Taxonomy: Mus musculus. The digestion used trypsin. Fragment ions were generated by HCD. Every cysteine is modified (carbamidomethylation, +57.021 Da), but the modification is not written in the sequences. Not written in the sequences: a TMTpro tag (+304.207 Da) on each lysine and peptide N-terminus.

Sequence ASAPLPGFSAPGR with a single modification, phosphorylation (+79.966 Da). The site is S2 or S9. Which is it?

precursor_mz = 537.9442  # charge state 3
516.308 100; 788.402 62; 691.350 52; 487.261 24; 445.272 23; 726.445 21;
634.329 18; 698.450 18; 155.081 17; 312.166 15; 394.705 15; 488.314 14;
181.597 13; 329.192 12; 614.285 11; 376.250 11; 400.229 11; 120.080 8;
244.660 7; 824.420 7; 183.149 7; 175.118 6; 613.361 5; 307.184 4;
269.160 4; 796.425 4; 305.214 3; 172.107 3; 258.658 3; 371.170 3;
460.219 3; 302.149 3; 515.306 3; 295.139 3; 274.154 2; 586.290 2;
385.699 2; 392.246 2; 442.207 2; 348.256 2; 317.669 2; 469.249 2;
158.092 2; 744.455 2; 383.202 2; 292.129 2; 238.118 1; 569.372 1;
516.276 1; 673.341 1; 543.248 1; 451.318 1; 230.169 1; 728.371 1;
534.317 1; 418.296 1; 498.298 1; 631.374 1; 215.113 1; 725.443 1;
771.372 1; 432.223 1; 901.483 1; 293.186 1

y5 at 487.261, y7 at 691.350 and y8 at 788.402: consistent with S2, not with S9. The peptide is AS[+79.9663]APLPGFSAPGR; the site is S2.

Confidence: 99%
Fragment annotation: {"120.080": "immonium F", "155.081": "internal PG", "158.092": "y1-NH3", "175.118": "y1", "215.113": "y2-NH3", "292.129": "internal GFS", "302.149": "internal PGF", "305.214": "intact tag", "312.166": "y3-NH3", "317.669": "y6^2+", "329.192": "y3", "348.256": "a1", "376.250": "b1", "383.202": "y4-NH3", "385.699": "y8-H2O^2+", "394.705": "y8^2+", "400.229": "y4", "445.272": "b2-H3PO4", "460.219": "internal PGFSA", "469.249": "y5-H2O", "487.261": "y5", "516.308": "b3-H3PO4", "543.248": "b2", "586.290": "a3", "613.361": "b4-H3PO4", "614.285": "b3", "634.329": "y6", "673.341": "y7-H2O", "691.350": "y7", "726.445": "b5-H3PO4", "771.372": "y8-NH3", "788.402": "y8", "796.425": "a5", "824.420": "b5", "901.483": "y9"}